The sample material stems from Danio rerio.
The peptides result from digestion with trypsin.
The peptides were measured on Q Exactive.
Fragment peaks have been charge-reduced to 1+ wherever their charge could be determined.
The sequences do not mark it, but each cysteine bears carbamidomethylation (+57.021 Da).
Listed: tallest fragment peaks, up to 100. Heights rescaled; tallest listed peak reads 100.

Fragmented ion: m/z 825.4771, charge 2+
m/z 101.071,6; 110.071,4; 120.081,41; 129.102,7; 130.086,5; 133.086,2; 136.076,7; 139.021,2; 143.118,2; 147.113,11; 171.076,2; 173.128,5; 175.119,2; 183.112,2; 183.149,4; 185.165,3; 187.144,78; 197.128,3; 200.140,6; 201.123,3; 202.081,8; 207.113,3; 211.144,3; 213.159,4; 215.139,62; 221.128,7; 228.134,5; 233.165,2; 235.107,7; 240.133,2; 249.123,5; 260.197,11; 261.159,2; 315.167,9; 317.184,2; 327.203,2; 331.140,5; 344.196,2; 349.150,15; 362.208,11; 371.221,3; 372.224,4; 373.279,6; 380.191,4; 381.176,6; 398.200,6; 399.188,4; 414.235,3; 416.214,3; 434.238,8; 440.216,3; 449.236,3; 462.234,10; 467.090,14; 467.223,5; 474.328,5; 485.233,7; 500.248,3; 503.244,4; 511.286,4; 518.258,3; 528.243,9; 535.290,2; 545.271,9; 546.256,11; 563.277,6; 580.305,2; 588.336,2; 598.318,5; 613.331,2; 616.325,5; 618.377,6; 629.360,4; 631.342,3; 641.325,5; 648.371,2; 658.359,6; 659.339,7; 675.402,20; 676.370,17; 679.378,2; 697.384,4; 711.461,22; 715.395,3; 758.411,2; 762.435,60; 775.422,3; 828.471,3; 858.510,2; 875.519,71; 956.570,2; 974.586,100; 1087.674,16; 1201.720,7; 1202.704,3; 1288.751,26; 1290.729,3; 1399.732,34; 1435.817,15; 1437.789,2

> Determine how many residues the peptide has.
Number of residues: 16.

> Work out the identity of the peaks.
y(1) +K: 147.113
y(2) +L: 260.197
y(3) +L: 373.279
y(4) +T: 474.328
y(6) +GS: 618.377
y(7) +G: 675.402
y(8) +S: 762.435
y(9) +L: 875.519
y(10) +V: 974.586
y(11) +I: 1087.674
y(12) +N: 1201.720
y(13) +S: 1288.751
y(14) +F: 1435.817
b(2) +TL: 215.139
b(3) +F: 362.208
b(4) +S: 449.236
b(5) +N: 563.277
b(6) +I: 676.370
b(7) +V: 775.422
y(1)-H2O: 129.102
y(1)-NH3: 130.086
y(10)-H2O: 956.570
b(2)-H2O: 197.128
b(3)-H2O: 344.196
b(5)-H2O: 545.271
b(5)-NH3: 546.256
b(6)-H2O: 658.359
b(6)-NH3: 659.339
b(7)-NH3: 758.411
a(2): 187.144
a(5): 535.290
a(6): 648.371
internal LS-CO: 173.128
internal LS-H2O: 183.112
internal IV-CO: 185.165
internal NI-CO: 200.140
internal LS: 201.123
internal SN: 202.081
internal FS-CO: 207.113
internal IV: 213.159
internal NI: 228.134
internal LF-CO: 233.165
internal FS: 235.107
internal LF: 261.159
internal SNI: 315.167
internal NIV: 327.203
internal FSN-H2O: 331.140
internal FSN: 349.150
internal SNIV: 414.235
internal LFSN: 462.234
immonium F: 120.081

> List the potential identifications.
TLFSNIVLSGGSTLLK
Est. probability: 0.99